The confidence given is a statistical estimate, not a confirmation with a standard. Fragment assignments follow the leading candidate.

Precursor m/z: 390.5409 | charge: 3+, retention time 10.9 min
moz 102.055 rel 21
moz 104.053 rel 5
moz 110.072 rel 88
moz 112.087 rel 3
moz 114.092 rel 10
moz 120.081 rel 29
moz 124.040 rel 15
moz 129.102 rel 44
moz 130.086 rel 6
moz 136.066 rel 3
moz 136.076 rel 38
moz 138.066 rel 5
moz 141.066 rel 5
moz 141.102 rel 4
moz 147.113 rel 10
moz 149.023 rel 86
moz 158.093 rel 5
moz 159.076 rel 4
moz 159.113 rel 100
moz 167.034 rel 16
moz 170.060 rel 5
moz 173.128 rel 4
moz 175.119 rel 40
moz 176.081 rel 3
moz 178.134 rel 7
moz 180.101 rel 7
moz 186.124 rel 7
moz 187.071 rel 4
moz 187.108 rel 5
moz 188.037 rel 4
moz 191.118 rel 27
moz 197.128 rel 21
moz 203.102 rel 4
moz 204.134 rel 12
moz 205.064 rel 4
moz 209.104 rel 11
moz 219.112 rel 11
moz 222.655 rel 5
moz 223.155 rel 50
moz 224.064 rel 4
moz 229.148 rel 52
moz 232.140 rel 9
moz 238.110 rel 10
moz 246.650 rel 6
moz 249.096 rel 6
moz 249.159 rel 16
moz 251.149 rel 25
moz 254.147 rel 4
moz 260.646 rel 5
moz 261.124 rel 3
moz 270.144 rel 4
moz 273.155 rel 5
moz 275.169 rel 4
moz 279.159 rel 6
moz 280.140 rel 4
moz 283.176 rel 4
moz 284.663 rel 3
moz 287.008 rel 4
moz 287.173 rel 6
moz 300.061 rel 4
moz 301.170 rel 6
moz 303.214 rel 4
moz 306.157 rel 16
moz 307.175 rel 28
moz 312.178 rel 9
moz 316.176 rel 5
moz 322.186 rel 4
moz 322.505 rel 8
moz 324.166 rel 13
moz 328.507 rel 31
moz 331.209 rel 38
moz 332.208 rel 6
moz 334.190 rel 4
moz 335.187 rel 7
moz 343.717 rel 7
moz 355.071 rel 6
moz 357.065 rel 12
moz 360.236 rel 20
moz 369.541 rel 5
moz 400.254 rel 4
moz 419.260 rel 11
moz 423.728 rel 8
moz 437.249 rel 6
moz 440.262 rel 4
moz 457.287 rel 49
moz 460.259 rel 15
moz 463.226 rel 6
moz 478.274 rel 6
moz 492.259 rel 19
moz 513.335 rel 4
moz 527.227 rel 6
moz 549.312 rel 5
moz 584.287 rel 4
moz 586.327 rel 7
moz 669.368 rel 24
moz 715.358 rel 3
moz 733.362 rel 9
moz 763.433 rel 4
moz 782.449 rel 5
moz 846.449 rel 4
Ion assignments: y1 (175.119), y2 (303.214), y3 (360.236), y4 (457.287), y4(2+) (229.148), y5 (586.327), y6 (733.362), y7 (846.449), y7(2+) (423.728), y8(2+) (492.259), y8(3+) (328.507), b2 (187.108), b3 (324.166), b4 (437.249), b5 (584.287), y1-NH3 (158.093), y4-NH3 (440.262), y5-H2O(2+) (284.663), y6-CH4SO (669.368), y6-H2O (715.358), y7-CH4SO (782.449), y8-CH4SO(2+) (460.259), b3-H2O (306.157), a2 (159.113), internal PGK (283.176), internal HIM(ox)E (527.227), E immonium (102.055), M immonium (104.053), H immonium (110.072), R-NH3 immonium (112.087)
Ranked matches:
- SVHIM(ox)EPGKR	0.99
Formula: C49H84N16O15S
Calculated monoisotopic mass: 1168.6023 Da
Intensity explained: 43%
Bonds covered: 8 of 9
Neutral mass: 1168.601 Da
Order not shown by the fragments: S1-V2

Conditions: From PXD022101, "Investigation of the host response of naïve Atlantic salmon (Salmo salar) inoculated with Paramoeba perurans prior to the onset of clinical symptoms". Taxonomy: Salmo salar. Sample conditions: material: blood serum. For digestion, trypsin was used. Measured on Q Exactive (HCD).